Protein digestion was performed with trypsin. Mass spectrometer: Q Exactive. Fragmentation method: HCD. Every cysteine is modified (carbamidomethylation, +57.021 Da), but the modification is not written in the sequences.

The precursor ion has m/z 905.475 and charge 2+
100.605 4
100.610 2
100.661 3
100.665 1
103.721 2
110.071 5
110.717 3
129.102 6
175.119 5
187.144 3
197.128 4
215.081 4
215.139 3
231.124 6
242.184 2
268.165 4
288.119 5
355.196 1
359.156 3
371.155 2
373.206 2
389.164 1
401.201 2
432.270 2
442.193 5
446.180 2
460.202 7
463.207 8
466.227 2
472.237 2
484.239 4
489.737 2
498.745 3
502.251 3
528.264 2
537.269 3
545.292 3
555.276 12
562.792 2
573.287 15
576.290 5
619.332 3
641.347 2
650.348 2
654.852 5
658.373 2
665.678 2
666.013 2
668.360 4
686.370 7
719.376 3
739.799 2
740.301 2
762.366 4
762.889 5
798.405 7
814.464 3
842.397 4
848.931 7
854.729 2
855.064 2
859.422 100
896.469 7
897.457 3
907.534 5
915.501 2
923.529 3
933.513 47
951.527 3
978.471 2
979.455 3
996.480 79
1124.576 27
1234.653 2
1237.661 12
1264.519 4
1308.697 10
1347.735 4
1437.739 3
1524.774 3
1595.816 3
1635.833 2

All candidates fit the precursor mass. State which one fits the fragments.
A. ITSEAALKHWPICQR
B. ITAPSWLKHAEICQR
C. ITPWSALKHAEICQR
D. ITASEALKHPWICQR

(D)

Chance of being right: 0.99
Assigned peaks: immonium H 110.071, y1 175.119, a2 187.144, b2-H2O 197.128, b2 215.139, int. LK 242.184, b3-H2O 268.165, int. ASE 288.119, b4-H2O 355.196, int. ASEA 359.156, b4 373.206, int. TASE 389.164, int. SEAL 401.201, y3-NH3 446.180, int. WIC 460.202, y3 463.207, b5-H2O 484.239, y7++ 498.745, b5 502.251, a6 545.292, b6-H2O 555.276, y8++ 562.792, b6 573.287, y4 576.290, y9++ 619.332, y10++ 654.852, a7 658.373, b7-H2O 668.360, b7 686.370, y11++ 719.376, y5 762.366, y12++ 762.889, y13++ 798.405, b8 814.464, y6-NH3 842.397, y14++ 848.931, y6 859.422, p-H2O++ 896.469, a9 923.529, b9-H2O 933.513, b9 951.527, y7-NH3 979.455, y7 996.480, y8 1124.576, b11 1234.653, y9 1237.661, y10 1308.697, b12 1347.735, y11 1437.739, y12 1524.774, y13 1595.816, b14 1635.833